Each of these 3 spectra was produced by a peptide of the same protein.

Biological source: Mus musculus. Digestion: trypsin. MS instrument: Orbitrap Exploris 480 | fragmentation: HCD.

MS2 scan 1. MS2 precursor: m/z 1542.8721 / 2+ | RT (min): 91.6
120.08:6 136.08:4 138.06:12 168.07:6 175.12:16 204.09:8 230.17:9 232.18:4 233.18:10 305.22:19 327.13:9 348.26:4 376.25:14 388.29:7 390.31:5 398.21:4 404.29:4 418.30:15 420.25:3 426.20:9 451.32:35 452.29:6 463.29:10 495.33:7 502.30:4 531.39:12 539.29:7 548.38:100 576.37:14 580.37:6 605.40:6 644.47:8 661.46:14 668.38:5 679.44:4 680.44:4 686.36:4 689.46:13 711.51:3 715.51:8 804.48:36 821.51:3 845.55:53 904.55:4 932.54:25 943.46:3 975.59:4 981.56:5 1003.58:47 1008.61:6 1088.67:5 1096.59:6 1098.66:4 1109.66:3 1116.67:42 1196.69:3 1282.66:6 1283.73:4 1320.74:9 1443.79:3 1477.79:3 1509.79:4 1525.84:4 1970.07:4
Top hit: (tmtpro)-ASLLDQALPNDVLFSSTYPSLPK(tmtpro)
How sure: 99%
Not ruled out: n/a
Labelled peaks:
548.38: y2
845.55: y5
1003.58: b7
1116.67: b8
804.48: b5
451.32: y1
932.54: b6
305.22: cleaved tag
576.37: b3
661.46: y3
376.25: b1
689.46: b4
463.29: b2
426.20: int. PNDV
327.13: int. PND
539.29: int. PNDVL
120.08: Imm-F
1008.61: y6
1088.67: a8
904.55: a6
348.26: a1
136.08: Imm-Y
975.59: a7
1283.73: y9
1098.66: b8-H2O
686.36: int. PNDVLF
1196.69: y8
1109.66: y7

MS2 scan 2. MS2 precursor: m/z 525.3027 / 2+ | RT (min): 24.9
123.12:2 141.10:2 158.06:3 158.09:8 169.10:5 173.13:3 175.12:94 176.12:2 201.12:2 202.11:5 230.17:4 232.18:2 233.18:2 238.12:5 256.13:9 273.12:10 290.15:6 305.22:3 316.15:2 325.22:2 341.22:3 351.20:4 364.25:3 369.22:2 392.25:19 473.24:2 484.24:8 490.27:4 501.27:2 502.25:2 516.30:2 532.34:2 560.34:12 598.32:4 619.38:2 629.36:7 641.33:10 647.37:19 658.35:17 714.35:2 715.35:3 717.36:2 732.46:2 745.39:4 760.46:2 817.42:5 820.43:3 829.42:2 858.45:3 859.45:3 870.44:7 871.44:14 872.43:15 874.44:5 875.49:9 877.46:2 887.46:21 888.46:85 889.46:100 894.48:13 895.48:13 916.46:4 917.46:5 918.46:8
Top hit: (tmtpro)-SPASIDR
How sure: 98%
Not ruled out: n/a
Labelled peaks:
175.12: y1
647.37: b4
392.25: b1
658.35: y6
560.34: b3
641.33: y6-NH3
273.12: y2-NH3
256.13: int. PAS
875.49: b6
484.24: int. PASID
158.09: y1-NH3
629.36: b4-H2O
290.15: y2
238.12: int. PAS-H2O
490.27: y4
305.22: cleaved tag
364.25: a1
532.34: a3
369.22: int. PASI
760.46: b5
732.46: a5
516.30: precursor-H2O++
473.24: y4-NH3
619.38: a4
316.15: int. SID

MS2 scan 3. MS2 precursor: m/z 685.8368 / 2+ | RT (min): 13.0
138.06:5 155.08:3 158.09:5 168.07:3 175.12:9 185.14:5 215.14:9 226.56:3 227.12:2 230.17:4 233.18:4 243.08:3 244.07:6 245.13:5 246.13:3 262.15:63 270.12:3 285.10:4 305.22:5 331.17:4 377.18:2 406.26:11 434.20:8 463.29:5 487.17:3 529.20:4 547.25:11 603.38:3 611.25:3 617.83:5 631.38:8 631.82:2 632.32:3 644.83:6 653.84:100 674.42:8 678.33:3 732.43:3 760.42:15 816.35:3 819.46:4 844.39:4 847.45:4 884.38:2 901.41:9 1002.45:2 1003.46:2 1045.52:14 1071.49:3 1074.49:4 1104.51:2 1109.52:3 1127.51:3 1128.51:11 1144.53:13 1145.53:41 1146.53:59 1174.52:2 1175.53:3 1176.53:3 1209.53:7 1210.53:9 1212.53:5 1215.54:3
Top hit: (tmtpro)-TGPAESM(ox)DSR
How sure: 99%
Not ruled out: n/a
Labelled peaks:
653.84: precursor-CH4SO++
262.15: y2
760.42: b5
1045.52: b8-CH4SO
547.25: y5-CH4SO
406.26: b1
901.41: y9-CH4SO
175.12: y1
631.38: b4
245.13: y2-NH3
158.09: y1-NH3
305.22: cleaved tag
463.29: b2
844.39: y8-CH4SO
819.46: a6
847.45: b6
732.43: a5
603.38: a4
611.25: y5
1109.52: b8
377.18: y3

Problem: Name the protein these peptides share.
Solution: Signal-induced proliferation-associated 1-like protein 1 (Sipa1l1, Q8C0T5).